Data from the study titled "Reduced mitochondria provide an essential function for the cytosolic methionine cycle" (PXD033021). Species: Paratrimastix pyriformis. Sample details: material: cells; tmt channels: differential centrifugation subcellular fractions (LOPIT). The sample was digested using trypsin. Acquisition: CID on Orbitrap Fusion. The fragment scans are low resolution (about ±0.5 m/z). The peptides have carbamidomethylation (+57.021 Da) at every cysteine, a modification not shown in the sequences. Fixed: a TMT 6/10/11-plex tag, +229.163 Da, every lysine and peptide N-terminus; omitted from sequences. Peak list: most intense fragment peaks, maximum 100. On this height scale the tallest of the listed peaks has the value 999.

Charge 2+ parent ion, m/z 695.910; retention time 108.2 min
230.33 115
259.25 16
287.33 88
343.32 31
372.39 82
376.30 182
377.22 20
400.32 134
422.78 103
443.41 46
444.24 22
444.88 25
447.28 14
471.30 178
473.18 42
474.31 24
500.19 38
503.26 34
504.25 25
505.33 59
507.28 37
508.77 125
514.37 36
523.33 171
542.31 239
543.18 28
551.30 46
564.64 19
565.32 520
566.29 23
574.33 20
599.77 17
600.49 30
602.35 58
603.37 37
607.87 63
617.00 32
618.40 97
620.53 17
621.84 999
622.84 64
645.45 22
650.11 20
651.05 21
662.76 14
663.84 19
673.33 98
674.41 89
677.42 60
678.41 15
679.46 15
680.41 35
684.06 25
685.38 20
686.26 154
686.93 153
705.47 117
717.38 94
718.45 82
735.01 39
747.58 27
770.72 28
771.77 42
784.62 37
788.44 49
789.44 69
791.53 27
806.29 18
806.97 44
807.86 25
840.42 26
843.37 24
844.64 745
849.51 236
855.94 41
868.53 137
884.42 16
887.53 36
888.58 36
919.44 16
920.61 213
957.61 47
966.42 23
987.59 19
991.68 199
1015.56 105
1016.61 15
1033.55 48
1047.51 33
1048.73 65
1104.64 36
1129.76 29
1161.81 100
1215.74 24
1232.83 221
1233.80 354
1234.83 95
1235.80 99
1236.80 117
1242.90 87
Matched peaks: 542.31 b_4, 849.51 y_4, 920.61 y_5, 991.68 y_6, 376.30 y_1, 471.30 b_3, 523.33 y_2, 686.93 parent-H2O(2+), 868.53 b_6, 400.32 b_2, 705.47 b_5, 1015.56 b_7, 287.33 b_1, 372.39 a_2, 677.42 a_5, 505.33 y_2-H2O, 443.41 a_3, 1104.64 y_7, 514.37 a_4, 543.18 b_4 iso1, 377.22 y_1 iso1, 259.25 a_1, 1016.61 b_7 iso1
Sequences that fit: {"GLAAYYFK": "99%"}
Chemical formula: C63[13C]8H105N11[15N]2O15
Share of listed intensity explained: 29%
Backbone bonds with an ion: 7 of 7
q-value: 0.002
Cleavage: one end was not made by the enzyme
Order taken from the database: none